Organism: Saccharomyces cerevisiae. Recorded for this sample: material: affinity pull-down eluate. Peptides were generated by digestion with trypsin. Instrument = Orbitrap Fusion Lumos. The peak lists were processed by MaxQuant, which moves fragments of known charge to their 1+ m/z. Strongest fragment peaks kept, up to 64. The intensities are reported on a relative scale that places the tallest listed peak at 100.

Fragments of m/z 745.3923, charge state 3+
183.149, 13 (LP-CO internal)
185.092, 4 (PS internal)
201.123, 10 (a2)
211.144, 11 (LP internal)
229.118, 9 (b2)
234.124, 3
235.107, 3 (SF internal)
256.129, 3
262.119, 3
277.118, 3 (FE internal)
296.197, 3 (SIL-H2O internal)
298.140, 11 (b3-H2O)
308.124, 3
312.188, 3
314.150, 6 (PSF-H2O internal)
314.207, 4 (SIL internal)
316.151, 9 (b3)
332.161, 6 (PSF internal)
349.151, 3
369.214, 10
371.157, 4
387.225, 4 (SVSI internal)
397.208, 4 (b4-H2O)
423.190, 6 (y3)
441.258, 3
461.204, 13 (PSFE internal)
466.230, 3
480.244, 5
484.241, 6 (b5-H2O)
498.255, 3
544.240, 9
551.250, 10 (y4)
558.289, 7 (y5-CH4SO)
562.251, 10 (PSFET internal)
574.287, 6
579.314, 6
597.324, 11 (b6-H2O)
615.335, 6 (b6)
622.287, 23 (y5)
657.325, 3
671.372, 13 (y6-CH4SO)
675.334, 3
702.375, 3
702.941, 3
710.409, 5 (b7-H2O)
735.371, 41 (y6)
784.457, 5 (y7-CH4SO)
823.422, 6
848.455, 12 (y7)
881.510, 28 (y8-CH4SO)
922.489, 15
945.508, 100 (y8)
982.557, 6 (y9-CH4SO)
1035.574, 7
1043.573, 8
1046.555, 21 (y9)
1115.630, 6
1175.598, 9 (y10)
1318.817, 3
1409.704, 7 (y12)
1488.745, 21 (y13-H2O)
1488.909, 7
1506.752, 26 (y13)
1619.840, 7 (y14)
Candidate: LDSVSILPSFETPILAQM(ox)EK (0.99)
Mods: oxidation on M18
Elemental formula: C100H164N22O33S
Calculated mass: 2233.1552 Da
Error: -0.1 ppm
Bond coverage: 13 of 19
Protein: Urea amidolyase (DUR1,2, P32528)
Residues: 1409-1428
Order not fixed by the main ion series: L1-D2, V4-I6, S9-F10, M18-K20